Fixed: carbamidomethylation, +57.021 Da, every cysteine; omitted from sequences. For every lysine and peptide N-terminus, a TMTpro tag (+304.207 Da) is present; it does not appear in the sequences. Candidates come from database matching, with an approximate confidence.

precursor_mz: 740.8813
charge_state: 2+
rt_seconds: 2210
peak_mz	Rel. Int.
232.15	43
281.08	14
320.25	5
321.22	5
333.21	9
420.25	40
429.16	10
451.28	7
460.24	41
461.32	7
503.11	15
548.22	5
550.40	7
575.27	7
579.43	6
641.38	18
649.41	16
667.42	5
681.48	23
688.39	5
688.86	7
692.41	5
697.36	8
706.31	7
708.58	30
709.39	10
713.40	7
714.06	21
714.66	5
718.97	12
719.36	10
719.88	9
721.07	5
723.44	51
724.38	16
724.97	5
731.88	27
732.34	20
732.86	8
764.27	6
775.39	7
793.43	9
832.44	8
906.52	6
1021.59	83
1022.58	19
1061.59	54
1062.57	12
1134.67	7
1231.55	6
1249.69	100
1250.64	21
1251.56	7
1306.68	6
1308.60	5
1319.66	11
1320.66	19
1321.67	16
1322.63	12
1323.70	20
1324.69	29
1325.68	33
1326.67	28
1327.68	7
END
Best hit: DTQGSLDLDGR [confident]
Monoisotopic mass: 1479.7490 Da | Precursor error: -0.6 ppm | Backbone bonds with an ion: 9 of 10 | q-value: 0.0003 | From protein: Dedicator of cytokinesis protein 11 (DOCK11, Q5JSL3) | Position in protein: 537-547 | Taxon: Homo sapiens | Precursor neutral mass: 1479.748 Da
Annotation: [(232.15, "y2+"), (460.24, "y4+"), (575.27, "y5+"), (832.44, "y8+"), (1061.59, "y10+"), (420.25, "b1+"), (649.41, "b3+"), (706.31, "b4+"), (793.43, "b5+"), (906.52, "b6+"), (1021.59, "b7+"), (1134.67, "b8+"), (1249.69, "b9+"), (1306.68, "b10+"), (1231.55, "b9-H2O+"), (731.88, "parent-H2O++"), (461.32, "y4+ 13C"), (1022.58, "b7+ 13C"), (1062.57, "y10+ 13C"), (1250.64, "b9+ 13C")]

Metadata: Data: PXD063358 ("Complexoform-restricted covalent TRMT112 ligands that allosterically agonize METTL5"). The analysed material came from Homo sapiens. Experimental condition: strain: Ramos; material: cells; extract: streptavidin enrichment of probe-labelled proteins (protein-directed ABPP); method: TMT multiplex, MS3, Orbitrap; multiplexed conditions: DMSO or competitors FWG-1A, FWG-1B, FWG-2A, FWG-2B (50 µM, 3 h) followed by alkyne probes FWG-3A, FWG-3B, FWG-4A, FWG-4B (10 µM, 1 h); fraction: 03. Digestion was done with trypsin. The method of fragmentation was CID. Fragment masses are of low resolution, good to about 0.5 m/z.